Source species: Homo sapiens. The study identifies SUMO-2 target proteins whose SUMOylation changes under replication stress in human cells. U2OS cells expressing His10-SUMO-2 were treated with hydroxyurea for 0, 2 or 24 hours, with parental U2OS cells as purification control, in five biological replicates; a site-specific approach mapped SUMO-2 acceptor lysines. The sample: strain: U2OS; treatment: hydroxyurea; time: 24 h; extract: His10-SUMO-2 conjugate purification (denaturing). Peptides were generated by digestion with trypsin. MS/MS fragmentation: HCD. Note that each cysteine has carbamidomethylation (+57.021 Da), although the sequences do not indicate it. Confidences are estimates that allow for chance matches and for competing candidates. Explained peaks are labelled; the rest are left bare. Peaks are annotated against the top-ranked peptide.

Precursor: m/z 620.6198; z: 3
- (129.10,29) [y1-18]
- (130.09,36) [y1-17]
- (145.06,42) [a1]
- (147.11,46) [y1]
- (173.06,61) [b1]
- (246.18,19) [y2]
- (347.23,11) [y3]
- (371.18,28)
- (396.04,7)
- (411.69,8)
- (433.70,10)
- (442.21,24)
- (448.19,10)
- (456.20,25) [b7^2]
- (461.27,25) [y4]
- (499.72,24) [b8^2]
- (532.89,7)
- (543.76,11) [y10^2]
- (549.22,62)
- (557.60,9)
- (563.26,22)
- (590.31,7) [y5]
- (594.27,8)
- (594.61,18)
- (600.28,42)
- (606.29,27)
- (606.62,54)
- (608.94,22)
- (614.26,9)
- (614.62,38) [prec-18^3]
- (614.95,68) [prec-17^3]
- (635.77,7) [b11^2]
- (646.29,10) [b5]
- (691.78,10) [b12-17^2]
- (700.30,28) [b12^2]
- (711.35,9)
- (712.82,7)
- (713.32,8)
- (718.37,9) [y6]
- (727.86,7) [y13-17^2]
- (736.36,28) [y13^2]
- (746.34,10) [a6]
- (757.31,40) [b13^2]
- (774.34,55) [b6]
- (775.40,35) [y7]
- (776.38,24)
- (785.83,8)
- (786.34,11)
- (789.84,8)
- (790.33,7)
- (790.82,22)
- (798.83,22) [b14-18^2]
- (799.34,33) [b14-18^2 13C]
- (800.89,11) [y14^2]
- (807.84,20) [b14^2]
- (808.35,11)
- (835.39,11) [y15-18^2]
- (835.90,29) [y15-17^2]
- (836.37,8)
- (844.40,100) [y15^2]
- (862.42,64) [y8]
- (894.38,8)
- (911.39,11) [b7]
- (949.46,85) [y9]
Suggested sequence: [Carbamyl]-ESETRQHSSGQENTVK
Assignment confidence: near certain, 99%
Mods: carbamylation on the N-terminus
Chemical formula: C72H118N26O32
Calculated monoisotopic mass: 1858.8405 Da
Precursor mass error: -1.6 ppm
From protein: Zinc finger protein Rlf (RLF, Q13129)
Taxon: Homo sapiens
Observed mass: 1858.838 Da
Stretches of unproven order: T4-R5